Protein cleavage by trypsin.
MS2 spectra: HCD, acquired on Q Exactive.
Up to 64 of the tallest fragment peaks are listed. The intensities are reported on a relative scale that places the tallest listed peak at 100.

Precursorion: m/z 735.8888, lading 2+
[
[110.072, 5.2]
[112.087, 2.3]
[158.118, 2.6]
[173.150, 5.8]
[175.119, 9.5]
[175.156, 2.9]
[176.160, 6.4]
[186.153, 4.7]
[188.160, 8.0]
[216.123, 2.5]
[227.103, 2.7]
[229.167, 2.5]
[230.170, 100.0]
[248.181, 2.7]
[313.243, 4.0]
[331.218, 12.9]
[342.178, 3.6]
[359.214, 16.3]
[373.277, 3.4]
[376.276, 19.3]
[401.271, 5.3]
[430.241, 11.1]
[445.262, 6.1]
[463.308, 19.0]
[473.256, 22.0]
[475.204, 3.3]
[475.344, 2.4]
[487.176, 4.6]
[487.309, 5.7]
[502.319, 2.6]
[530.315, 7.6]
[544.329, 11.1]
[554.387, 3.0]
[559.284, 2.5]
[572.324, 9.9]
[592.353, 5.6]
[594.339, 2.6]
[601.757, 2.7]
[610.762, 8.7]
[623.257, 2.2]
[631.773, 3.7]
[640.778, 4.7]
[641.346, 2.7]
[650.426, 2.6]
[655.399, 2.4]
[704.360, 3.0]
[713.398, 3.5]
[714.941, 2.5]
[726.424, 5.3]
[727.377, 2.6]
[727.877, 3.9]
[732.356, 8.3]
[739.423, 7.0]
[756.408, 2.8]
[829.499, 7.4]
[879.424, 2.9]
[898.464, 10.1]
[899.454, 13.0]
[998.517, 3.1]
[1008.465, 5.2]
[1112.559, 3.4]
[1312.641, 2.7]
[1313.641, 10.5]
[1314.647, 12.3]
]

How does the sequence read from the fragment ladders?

The precursor's neutral mass is 1469.763 Da, given m/z 735.8888 and charge 2+.

y ladder, read from the C-terminal end, beginning with water plus a proton (19.018):
y1 376.276: +357.258 = K(+229.16)
y2 463.308: +87.032 = S
y3 592.353: +129.045 = E
y4 739.423: +147.070 = F
y5 899.454: +160.031 = C(+57.02)
y6 998.517: +99.063 = V
y7 1112.559: +114.042 = N
From the last y ion to the intact peptide (MH+): 358.21 = E with the terminal +229.16

b ions, from the N-terminus, starting at a proton (1.007):
b1 359.214: +358.207 = E with the terminal +229.16
b2 473.256: +114.042 = N
b3 572.324: +99.068 = V
b4 732.356: +160.032 = C(+57.02)
b5 879.424: +147.068 = F
b6 1008.465: +129.041 = E
Last b -> MH+ - H2O (whole peptide): 444.29 = perhaps K(+229.16) + S (order unknown)

The spectrum matches (tmt)-ENVC(cam)FESK(tmt), whose calculated mass is 1469.759 Da.

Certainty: high
Assigned peaks: 230.170 = intact tag | 331.218 = a(1) | 359.214 = b(1) | 376.276 = y(1) | 445.262 = a(2) | 463.308 = y(2) | 473.256 = b(2) | 544.329 = a(3) | 572.324 = b(3) | 592.353 = y(3) | 704.360 = a(4) | 727.377 = p-NH3²⁺ | 727.877 = p-NH3²⁺ iso1 | 732.356 = b(4) | 739.423 = y(4) | 879.424 = b(5) | 899.454 = y(5) | 998.517 = y(6) | 1008.465 = b(6) | 1112.559 = y(7)